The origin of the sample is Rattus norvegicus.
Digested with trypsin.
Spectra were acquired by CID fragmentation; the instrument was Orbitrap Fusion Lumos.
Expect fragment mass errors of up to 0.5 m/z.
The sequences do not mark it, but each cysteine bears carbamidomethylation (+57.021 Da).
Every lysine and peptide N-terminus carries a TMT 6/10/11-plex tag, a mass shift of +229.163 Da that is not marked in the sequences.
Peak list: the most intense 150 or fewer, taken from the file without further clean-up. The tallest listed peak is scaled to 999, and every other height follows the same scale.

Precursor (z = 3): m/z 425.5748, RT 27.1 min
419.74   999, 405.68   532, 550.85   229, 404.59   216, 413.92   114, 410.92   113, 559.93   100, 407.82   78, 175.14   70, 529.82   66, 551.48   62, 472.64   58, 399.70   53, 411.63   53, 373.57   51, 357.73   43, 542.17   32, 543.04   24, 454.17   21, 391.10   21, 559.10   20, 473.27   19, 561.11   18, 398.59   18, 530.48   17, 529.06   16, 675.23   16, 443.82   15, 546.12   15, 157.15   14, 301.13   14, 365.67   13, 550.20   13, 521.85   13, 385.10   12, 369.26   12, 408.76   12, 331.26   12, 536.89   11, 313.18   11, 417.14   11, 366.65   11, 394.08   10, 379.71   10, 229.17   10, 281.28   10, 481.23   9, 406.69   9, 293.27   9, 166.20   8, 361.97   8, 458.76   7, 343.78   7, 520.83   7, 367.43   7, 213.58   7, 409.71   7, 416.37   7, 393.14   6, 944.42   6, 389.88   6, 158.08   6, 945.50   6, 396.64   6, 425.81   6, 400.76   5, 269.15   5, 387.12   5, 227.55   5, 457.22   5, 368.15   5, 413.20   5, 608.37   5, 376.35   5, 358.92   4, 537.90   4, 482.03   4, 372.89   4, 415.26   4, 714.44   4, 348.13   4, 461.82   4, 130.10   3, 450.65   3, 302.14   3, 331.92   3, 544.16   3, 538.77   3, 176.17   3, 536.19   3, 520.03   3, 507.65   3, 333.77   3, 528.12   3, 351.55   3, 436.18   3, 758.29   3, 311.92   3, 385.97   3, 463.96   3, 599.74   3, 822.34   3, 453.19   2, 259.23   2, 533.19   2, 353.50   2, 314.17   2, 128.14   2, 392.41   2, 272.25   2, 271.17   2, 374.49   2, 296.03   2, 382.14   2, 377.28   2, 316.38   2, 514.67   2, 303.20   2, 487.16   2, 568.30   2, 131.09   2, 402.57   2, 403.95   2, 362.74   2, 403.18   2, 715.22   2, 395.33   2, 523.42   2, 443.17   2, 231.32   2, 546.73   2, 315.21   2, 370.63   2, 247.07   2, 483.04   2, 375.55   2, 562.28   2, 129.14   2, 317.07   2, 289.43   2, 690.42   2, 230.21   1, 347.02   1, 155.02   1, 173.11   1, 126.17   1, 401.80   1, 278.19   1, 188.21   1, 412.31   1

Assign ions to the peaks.
y1 = 175.14; b4++ = 357.73; b6++ = 472.64; b7++ = 550.85; p-H2O+++ = 419.74

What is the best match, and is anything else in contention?
ARQETERR 0.99